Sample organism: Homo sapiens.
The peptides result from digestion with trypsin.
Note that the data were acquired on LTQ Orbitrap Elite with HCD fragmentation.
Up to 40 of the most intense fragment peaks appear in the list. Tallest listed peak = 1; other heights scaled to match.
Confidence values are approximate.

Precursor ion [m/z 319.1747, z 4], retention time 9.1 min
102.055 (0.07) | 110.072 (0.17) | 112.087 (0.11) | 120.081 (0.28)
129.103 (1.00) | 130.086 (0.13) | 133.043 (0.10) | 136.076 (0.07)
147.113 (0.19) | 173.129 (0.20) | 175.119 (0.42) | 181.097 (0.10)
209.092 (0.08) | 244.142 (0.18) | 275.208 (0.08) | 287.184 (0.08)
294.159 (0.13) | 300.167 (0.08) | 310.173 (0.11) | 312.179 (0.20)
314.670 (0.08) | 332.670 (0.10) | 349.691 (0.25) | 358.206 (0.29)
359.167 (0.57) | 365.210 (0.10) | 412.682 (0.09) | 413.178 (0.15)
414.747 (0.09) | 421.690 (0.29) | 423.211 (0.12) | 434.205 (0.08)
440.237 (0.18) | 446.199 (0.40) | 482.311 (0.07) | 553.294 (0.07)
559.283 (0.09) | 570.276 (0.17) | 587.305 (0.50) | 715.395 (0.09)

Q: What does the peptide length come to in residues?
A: Length: 10 residues.

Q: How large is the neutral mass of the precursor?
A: That works out to 1272.670 Da: (m/z − 1.00728) × 4.

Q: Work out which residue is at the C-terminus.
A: That is arginine (R).

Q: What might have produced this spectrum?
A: RSDSIKFQHR, 0.99

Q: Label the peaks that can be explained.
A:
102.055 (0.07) none | 110.072 (0.17) Imm-H | 112.087 (0.11) Imm-R-NH3 | 120.081 (0.28) Imm-F
129.103 (1.00) none | 130.086 (0.13) none | 133.043 (0.10) none | 136.076 (0.07) none
147.113 (0.19) none | 173.129 (0.20) none | 175.119 (0.42) y1 | 181.097 (0.10) none
209.092 (0.08) none | 244.142 (0.18) b2 | 275.208 (0.08) none | 287.184 (0.08) none
294.159 (0.13) y4^2 | 300.167 (0.08) none | 310.173 (0.11) none | 312.179 (0.20) y2
314.670 (0.08) parent-H2O^4 | 332.670 (0.10) none | 349.691 (0.25) y5-NH3^2 | 358.206 (0.29) y5^2
359.167 (0.57) b3 | 365.210 (0.10) none | 412.682 (0.09) none | 413.178 (0.15) none
414.747 (0.09) y6^2 | 421.690 (0.29) none | 423.211 (0.12) y3-NH3 | 434.205 (0.08) none
440.237 (0.18) y3 | 446.199 (0.40) b4 | 482.311 (0.07) none | 553.294 (0.07) none
559.283 (0.09) b5 | 570.276 (0.17) y4-NH3 | 587.305 (0.50) y4 | 715.395 (0.09) y5

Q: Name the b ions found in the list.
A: b2, b3, b4 and b5.

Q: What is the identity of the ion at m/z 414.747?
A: The peak at m/z 414.747 is the ion y6^2, which here means the last 6 residues (IKFQHR), charge 2+.

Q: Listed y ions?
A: y1, y2, y3, y4, y5 and y6.